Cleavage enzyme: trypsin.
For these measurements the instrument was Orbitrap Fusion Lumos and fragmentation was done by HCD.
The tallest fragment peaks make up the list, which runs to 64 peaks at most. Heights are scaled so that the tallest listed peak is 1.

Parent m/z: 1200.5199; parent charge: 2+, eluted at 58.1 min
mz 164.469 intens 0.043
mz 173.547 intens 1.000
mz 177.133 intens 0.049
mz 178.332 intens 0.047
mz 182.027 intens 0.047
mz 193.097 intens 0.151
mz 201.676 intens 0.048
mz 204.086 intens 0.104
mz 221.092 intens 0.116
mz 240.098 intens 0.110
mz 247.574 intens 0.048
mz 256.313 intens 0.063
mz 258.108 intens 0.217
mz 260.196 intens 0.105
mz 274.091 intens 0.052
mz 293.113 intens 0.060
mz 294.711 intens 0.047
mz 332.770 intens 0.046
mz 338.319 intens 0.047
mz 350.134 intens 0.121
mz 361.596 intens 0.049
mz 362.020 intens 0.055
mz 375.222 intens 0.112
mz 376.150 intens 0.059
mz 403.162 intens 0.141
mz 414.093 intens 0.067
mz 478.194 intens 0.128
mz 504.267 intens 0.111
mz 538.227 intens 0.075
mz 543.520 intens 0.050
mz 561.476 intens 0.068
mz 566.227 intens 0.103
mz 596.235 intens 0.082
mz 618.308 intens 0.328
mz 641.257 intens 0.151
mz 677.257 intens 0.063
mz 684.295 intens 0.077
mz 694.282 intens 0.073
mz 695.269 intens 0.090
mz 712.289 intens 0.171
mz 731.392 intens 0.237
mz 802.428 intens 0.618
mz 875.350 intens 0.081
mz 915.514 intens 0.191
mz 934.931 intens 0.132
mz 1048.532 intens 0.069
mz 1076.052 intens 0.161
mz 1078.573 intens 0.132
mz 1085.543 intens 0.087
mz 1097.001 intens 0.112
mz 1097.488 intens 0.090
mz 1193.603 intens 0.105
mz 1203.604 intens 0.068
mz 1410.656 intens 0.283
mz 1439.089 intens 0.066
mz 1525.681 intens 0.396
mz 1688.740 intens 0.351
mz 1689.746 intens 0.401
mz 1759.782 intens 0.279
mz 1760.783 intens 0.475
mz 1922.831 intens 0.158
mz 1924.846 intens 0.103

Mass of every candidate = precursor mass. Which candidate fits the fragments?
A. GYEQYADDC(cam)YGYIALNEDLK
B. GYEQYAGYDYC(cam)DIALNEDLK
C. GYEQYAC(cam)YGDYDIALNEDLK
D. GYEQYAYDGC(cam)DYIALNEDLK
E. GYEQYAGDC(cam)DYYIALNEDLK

D: GYEQYAYDGC(cam)DYIALNEDLK. In terms of matched b and y ions, the counts are 16 for A, 15 for B, 16 for C, 20 for D and 16 for E.

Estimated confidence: 99%
Annotation: 802.428 (y7), 1760.783 (y15 isotope), 1689.746 (y14 isotope), 1525.681 (y13), 1688.740 (y14), 618.308 (y5), 1410.656 (y12), 1759.782 (y15), 731.392 (y6), 258.108 (int. EQ), 915.514 (y8), 712.289 (b6), 1922.831 (y16), 641.257 (b5), 193.097 (a2), 1078.573 (y9), 478.194 (b4), 350.134 (b3), 221.092 (b2), 375.222 (y3), 504.267 (y4), 240.098 (int. EQ-H2O), 1193.603 (y10), 260.196 (y2), 695.269 (b6-NH3), 875.350 (b7), 684.295 (a6), 694.282 (b6-H2O), 293.113 (int. YE)